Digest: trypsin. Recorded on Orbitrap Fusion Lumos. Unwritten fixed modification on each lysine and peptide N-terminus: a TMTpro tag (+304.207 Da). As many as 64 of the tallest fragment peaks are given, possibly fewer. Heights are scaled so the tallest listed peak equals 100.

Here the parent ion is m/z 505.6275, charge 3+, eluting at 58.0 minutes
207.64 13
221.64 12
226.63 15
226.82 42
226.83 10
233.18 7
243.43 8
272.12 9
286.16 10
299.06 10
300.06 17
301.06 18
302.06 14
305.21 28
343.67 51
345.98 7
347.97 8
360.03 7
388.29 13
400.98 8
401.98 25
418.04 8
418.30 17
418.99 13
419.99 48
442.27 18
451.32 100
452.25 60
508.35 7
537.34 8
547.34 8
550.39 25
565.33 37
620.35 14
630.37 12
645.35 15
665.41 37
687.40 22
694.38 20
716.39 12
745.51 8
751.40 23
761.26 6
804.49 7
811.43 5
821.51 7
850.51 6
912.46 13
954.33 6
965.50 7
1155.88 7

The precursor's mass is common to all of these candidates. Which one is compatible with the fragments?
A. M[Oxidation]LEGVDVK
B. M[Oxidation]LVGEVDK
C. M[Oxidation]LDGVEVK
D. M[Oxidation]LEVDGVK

A

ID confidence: 0.99
Interpreted peaks: y1 = 451.32, b1 = 452.25, b2 = 565.33, y3 = 665.41, tag ion = 305.21, y2 = 550.39, b4 = 751.40, b4-64 = 687.40, b3 = 694.38, b3-64 = 630.37, int GVD = 272.12, a2 = 537.34, b6 = 965.50, y5 = 821.51